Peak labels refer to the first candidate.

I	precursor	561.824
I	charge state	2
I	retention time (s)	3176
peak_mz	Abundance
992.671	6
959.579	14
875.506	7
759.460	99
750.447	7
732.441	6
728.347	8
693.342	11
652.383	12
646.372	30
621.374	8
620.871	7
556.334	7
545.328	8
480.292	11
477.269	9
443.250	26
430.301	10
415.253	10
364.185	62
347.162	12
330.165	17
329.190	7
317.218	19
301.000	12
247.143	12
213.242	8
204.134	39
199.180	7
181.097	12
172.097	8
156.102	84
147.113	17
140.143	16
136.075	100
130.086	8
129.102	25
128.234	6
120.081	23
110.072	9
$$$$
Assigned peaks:
* 147.113 = y1 +K
* 204.134 = y2 +G
* 317.218 = y3 +I
* 430.301 = y4 +I
* 545.328 = y5 +D
* 646.372 = y6 +T
* 759.460 = y7 +I
* 959.579 = y8 +K(+72.02)
* 480.292 = y8++
* 364.185 = b2 +YK(+72.02)
* 477.269 = b3 +I
* 693.342 = b5 +TD
* 129.102 = y1-H2O
* 130.086 = y1-NH3
* 347.162 = b2-NH3
* 330.165 = internal-ITD
* 415.253 = internal-K(+72.02)IT
* 443.250 = internal-ITDI
* 136.075 = immonium Y
Best candidate: YK(+72.02)ITDIIGK
Confidence: fairly high
Not ruled out: nothing close
Elemental formula: C52H87N11O16
Matched intensity: 66%
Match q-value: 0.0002
Residues the ladder does not order: none

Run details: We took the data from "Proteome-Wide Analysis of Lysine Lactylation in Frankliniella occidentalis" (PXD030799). Sampled organism(s): Frankliniella sp. BIOUG14947-G11. Sample conditions: material: whole insect; extract: anti-lactyllysine immunoaffinity enrichment. The digest was prepared with trypsin. Acquisition: HCD on Q Exactive HF.